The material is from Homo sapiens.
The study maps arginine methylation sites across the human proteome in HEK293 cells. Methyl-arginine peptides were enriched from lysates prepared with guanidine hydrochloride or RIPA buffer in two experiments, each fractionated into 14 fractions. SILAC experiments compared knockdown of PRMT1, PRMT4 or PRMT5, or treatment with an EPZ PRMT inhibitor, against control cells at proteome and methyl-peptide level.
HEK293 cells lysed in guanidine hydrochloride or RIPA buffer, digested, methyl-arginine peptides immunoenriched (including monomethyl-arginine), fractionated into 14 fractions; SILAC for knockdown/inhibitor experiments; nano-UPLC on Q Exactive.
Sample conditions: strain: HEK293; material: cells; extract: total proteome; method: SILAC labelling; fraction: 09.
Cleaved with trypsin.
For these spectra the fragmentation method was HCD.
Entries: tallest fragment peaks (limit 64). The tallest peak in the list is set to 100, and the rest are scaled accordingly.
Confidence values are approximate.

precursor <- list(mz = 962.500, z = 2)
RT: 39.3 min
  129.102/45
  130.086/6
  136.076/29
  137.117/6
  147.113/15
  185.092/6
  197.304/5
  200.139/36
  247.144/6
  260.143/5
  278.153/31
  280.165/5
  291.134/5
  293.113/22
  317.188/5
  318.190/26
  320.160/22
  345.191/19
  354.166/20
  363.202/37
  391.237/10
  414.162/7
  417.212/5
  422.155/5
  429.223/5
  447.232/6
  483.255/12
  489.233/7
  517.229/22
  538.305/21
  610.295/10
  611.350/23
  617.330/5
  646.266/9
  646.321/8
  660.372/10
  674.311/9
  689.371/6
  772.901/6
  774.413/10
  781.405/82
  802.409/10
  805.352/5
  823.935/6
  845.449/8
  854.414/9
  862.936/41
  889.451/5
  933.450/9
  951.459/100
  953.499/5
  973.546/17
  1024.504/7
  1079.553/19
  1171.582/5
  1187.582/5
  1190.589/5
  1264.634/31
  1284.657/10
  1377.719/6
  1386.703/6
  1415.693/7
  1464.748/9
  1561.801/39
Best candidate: AKYPSLGQKPGGSDFLMK
Est. probability: 99%
Close rivals: none
Calculated monoisotopic mass: 1922.9924 Da; Protein match: Alpha-endosulfine (ENSA, O43768); Position in protein: 39-56; Order not shown by the fragments: A1-K2, G7-Q8, G11-D14
Peak assignments:
  129.102/45 y1-H2O
  130.086/6 y1-NH3
  136.076/29 Imm-Y
  137.117/6 n/a
  147.113/15 y1
  185.092/6 internal PS
  197.304/5 n/a
  200.139/36 b2
  247.144/6 n/a
  260.143/5 y2-H2O
  278.153/31 y2
  280.165/5 n/a
  291.134/5 n/a
  293.113/22 n/a
  317.188/5 n/a
  318.190/26 n/a
  320.160/22 n/a
  345.191/19 b3-H2O
  354.166/20 n/a
  363.202/37 b3
  391.237/10 y3
  414.162/7 internal PGGSD
  417.212/5 n/a
  422.155/5 n/a
  429.223/5 n/a
  447.232/6 n/a
  483.255/12 internal PSLGQ
  489.233/7 n/a
  517.229/22 n/a
  538.305/21 y4
  610.295/10 n/a
  611.350/23 internal PSLGQK
  617.330/5 n/a
  646.266/9 n/a
  646.321/8 n/a
  660.372/10 b6
  674.311/9 n/a
  689.371/6 n/a
  772.901/6 n/a
  774.413/10 n/a
  781.405/82 y15 2+
  802.409/10 n/a
  805.352/5 n/a
  823.935/6 b16 2+
  845.449/8 b8
  854.414/9 y8
  862.936/41 y16 2+
  889.451/5 b17 2+
  933.450/9 y9-H2O
  951.459/100 y9
  953.499/5 p-H2O 2+
  973.546/17 b9
  1024.504/7 n/a
  1079.553/19 y10
  1171.582/5 n/a
  1187.582/5 n/a
  1190.589/5 y11-NH3
  1264.634/31 y12
  1284.657/10 n/a
  1377.719/6 y13
  1386.703/6 b14
  1415.693/7 n/a
  1464.748/9 y14
  1561.801/39 y15